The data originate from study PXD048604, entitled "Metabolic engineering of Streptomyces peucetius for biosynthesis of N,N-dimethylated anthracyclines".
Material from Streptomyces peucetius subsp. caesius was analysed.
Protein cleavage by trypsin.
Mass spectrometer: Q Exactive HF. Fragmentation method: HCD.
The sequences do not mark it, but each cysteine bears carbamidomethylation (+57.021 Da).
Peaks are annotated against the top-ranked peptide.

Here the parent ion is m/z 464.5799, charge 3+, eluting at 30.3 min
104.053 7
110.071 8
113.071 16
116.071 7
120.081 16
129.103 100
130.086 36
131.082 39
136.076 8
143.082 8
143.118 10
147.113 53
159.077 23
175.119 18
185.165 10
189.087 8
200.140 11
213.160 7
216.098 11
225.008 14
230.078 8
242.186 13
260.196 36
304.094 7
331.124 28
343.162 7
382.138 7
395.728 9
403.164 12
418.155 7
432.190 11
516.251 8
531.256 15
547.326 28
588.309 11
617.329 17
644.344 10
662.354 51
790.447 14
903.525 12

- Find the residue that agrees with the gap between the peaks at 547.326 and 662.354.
  A difference of 115.028 is observed; it matches asparagine (N) with deamidation, residue mass 115.027.

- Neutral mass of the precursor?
  Neutral mass: 1390.718 Da; formula: (m/z − 1.00728) × 3.

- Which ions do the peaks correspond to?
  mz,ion
104.05,M immonium
129.10,y(1)-H2O
130.09,y(1)-NH3
131.08,a(2)
147.11,y(1)
159.08,b(2)
185.17,int. VL-CO
189.09,int. ST
213.16,int. VL
216.10,int. TN
230.08,int. ND
242.19,y(2)-H2O
260.20,y(2)
304.09,int. N(+0.98)GM
331.12,int. TND
343.16,int. NDL
395.73,y(7)++
403.16,int. N(+0.98)GMV
418.16,int. STND
432.19,int. KN(+0.98)GM
547.33,y(5)
617.33,y(11)++
662.35,y(6)
790.45,y(7)
903.53,y(8)

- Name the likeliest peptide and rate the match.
  ASTNDLKN(+0.98)GMVLK
Probability correct: 0.99